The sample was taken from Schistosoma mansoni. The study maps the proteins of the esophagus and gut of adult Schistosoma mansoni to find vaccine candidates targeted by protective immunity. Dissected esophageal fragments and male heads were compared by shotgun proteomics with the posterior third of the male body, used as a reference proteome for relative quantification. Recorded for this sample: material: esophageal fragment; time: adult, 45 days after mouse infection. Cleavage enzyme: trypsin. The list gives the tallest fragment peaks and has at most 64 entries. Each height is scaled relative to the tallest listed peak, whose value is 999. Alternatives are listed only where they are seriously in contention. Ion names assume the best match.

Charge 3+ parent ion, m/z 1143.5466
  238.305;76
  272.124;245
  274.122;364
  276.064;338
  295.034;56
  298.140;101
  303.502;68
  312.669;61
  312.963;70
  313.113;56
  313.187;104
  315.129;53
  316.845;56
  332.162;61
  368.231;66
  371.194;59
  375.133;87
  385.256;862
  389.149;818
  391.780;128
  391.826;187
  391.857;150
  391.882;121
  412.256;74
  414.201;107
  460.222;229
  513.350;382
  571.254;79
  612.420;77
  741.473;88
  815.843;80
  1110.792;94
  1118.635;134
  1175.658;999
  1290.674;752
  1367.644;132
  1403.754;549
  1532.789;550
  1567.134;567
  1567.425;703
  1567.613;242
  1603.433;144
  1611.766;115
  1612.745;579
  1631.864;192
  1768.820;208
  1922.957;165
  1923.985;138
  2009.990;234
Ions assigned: 385.256 y3 +PIR, 513.350 y4 +K, 612.420 y5 +V, 1118.635 y9, 1175.658 y10 +G, 1290.674 y11 +D, 1403.754 y12 +L, 1532.789 y13 +E, 1631.864 y14 +V, 1923.985 y16 +YE, 274.122 b2 +LC[+57.0215], 389.149 b3 +D, 368.231 y3-NH3, 272.124 int. DVG, 276.064 int. C[+57.0215]D, 313.187 int. AIQ, 371.194 int. IQE, 375.133 int. C[+57.0215]DV
Candidate sequences: {"LC[+57.0215]DVGAAIQETMESYEVELDGNTYQVKPIR": "very likely"}
Modified residues: carbamidomethylation on C2
Chemical formula: C147H234N38O52S2
Precursor error: -2.8 ppm
Matched intensity: 57%
Bond coverage: 12 of 29
Species: Schistosoma mansoni
Observed mass: 3427.618 Da